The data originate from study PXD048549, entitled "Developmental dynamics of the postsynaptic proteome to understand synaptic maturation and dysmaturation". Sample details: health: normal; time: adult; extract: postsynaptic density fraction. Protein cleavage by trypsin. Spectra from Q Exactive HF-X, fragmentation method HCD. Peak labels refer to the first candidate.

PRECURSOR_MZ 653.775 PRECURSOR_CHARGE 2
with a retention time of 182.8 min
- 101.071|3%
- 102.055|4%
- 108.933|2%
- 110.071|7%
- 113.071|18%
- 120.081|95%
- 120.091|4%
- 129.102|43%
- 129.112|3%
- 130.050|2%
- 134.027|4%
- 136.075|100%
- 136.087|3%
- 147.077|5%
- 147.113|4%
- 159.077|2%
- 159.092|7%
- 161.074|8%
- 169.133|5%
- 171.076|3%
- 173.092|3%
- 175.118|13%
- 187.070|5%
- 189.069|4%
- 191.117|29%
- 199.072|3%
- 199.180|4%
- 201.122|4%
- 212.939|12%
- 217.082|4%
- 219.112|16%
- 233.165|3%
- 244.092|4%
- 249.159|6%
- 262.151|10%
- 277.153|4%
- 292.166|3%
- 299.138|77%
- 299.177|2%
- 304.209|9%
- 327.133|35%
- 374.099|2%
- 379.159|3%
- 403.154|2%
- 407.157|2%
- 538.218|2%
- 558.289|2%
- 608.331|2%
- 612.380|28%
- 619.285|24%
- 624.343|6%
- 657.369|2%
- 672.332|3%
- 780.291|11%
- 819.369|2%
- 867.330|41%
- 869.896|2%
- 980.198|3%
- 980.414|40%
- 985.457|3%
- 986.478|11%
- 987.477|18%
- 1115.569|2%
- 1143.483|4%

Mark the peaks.
175.118 y1 +R, 262.151 y2 +S, 619.285 y5 +PME, 867.330 y7 +SC[Carboxymethyl], 980.414 y8 +L, 1143.483 y9 +Y, 327.133 b2 +YY, 299.138 a2, 199.072 internal ES-H2O, 201.122 internal LS, 217.082 internal ES, 249.159 internal YL-CO, 277.153 internal YL, 102.055 E immonium, 129.112 R immonium, 136.075 Y immonium

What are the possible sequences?
- YYLSC[Carboxymethyl]PMESR 99%

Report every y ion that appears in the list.
y1, y2, y5, y7, y8 and y9.

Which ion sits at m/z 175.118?
Assignment for m/z 175.118: y1, i.e. the last residue (R), charge 1+.